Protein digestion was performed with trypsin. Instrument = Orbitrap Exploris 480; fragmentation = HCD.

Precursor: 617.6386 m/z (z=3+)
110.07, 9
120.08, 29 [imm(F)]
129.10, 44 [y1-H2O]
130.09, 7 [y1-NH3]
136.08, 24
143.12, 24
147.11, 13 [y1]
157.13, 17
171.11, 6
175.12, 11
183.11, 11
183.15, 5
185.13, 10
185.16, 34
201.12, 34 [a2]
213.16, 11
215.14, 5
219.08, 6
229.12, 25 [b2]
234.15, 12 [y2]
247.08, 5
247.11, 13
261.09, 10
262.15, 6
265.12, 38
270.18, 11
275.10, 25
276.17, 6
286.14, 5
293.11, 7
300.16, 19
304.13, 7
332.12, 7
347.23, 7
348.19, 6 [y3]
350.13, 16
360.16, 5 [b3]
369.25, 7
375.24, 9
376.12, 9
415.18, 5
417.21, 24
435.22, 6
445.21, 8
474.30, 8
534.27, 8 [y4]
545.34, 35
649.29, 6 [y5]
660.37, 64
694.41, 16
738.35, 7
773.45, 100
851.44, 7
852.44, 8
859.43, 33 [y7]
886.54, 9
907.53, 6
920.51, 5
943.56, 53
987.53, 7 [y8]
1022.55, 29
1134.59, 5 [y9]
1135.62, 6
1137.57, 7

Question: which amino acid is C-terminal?
Lysine (K).

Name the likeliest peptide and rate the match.
LDMEVEFKPIDWNSK
Confidence: very strong
Another precursor seems to contribute: EYGIIDAVISR (2+), giving 175.12 y1, 262.15 y2, 293.11 b2, 350.13 b3, 375.24 y3, 474.30 y4, 545.34 y5, 660.37 y6, 773.45 y7, 886.54 y8, 943.56 y9